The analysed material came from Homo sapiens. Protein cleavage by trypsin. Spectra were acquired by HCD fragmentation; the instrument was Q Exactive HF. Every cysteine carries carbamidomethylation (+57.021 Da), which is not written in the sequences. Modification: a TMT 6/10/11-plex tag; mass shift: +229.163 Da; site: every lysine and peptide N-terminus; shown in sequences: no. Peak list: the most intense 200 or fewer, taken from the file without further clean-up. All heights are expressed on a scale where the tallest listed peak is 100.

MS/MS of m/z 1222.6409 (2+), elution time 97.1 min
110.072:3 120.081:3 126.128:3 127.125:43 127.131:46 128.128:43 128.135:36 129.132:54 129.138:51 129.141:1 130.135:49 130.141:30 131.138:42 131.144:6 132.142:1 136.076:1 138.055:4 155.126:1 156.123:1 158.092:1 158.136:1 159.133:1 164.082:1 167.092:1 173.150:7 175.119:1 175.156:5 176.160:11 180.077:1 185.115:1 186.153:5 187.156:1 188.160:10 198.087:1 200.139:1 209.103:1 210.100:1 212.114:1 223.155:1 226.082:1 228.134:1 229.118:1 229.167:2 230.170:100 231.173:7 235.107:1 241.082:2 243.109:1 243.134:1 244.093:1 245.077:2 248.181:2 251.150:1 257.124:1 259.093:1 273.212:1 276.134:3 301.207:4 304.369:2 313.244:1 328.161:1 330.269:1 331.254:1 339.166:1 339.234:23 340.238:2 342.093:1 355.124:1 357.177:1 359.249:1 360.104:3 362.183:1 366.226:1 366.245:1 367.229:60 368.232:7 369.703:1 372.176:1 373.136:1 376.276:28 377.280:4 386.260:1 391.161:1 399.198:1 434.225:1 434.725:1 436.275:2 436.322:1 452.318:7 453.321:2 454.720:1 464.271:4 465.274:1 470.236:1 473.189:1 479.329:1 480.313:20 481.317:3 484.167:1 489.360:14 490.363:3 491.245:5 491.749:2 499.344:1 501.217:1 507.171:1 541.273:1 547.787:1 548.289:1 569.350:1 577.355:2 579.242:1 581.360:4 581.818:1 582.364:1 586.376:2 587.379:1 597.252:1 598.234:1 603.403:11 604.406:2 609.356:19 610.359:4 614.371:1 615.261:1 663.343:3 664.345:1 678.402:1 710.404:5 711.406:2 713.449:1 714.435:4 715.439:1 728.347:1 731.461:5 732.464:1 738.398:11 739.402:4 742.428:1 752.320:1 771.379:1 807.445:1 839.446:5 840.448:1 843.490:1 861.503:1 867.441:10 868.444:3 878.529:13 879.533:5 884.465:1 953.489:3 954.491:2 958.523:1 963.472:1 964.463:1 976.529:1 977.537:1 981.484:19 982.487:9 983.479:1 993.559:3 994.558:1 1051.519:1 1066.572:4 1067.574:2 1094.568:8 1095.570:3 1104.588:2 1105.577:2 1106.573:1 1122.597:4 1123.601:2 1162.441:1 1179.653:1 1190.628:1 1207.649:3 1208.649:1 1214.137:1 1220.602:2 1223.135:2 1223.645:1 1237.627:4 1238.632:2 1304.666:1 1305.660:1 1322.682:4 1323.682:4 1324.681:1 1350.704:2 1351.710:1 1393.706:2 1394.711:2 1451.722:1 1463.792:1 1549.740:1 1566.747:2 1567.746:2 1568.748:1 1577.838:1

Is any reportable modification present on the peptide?
No, there is none to report.

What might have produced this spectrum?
{"HIEEENLIDEDFQNLK": "very strong, 99%"}

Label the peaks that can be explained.
376.276 y1 +K; 489.360 y2 +L; 603.403 y3 +N; 731.461 y4 +Q; 878.529 y5 +F; 993.559 y6 +D; 1122.597 y7 +E; 1237.627 y8 +D; 1350.704 y9 +I; 1463.792 y10 +L; 1577.838 y11 +N; 367.229 b1 +H; 480.313 b2 +I; 609.356 b3 +E; 738.398 b4 +E; 867.441 b5 +E; 981.484 b6 +N; 1094.568 b7 +L; 1207.649 b8 +I; 1322.682 b9 +D; 1451.722 b10 +E; 1566.747 b11 +D; 359.249 y1-NH3; 586.376 y3-NH3; 713.449 y4-H2O; 714.435 y4-NH3; 861.503 y5-NH3; 976.529 y6-NH3; 1104.588 y7-H2O; 1105.577 y7-NH3; 1220.602 y8-NH3; 963.472 b6-H2O; 964.463 b6-NH3; 1190.628 b8-NH3; 1304.666 b9-H2O; 1305.660 b9-NH3; 339.234 a1; 452.318 a2; 581.360 a3; 710.404 a4; 839.446 a5; 953.489 a6; 1066.572 a7; 1179.653 a8; 1214.137 precursor-NH3^2; 200.139 int(NL-CO); 226.082 int(EN-H2O); 228.134 int(NL); 229.118 int(ID); 241.082 int(EE-H2O); 243.109 int(QN); 243.134 int(IE); 244.093 int(EN); 245.077 int(DE); 259.093 int(EE); 276.134 int(FQ); 339.166 int(ENL-H2O); 342.093 int(DED-H2O); 355.124 int(EEN-H2O); 357.177 int(ENL); 360.104 int(DED); 372.176 int(IEE); 373.136 int(EEN); 391.161 int(DFQ); 473.189 int(IDED); 501.217 int(IEEE); 507.171 int(DEDF); 110.072 imm(H); 120.081 imm(F); 230.170 tag ion; 126.128 reporter ion; 127.125 reporter ion; 127.131 reporter ion; 128.128 reporter ion; 128.135 reporter ion; 129.132 reporter ion; 129.138 reporter ion; 129.141 reporter ion; 130.135 reporter ion; 130.141 reporter ion; 131.138 reporter ion; 131.144 reporter ion; 132.142 reporter ion M+1; 231.173 tag ion M+1; 340.238 a1 M+1; 368.232 b1 M+1; 377.280 y1 M+1; 453.321 a2 M+1; 481.317 b2 M+1; 490.363 y2 M+1; 582.364 a3 M+1; 587.379 y3-NH3 M+1; 604.406 y3 M+1; 610.359 b3 M+1; 711.406 a4 M+1; 715.439 y4-NH3 M+1; 732.464 y4 M+1; 739.402 b4 M+1; 840.448 a5 M+1; 868.444 b5 M+1; 879.533 y5 M+1; 954.491 a6 M+1; 977.537 y6-NH3 M+1; 982.487 b6 M+1; 994.558 y6 M+1; 1067.574 a7 M+1; 1095.570 b7 M+1; 1106.573 y7-NH3 M+1; 1123.601 y7 M+1; 1208.649 b8 M+1; 1238.632 y8 M+1; 1323.682 b9 M+1; 1324.681 b9 M+2; 1351.710 y9 M+1; 1567.746 b11 M+1; 1568.748 b11 M+2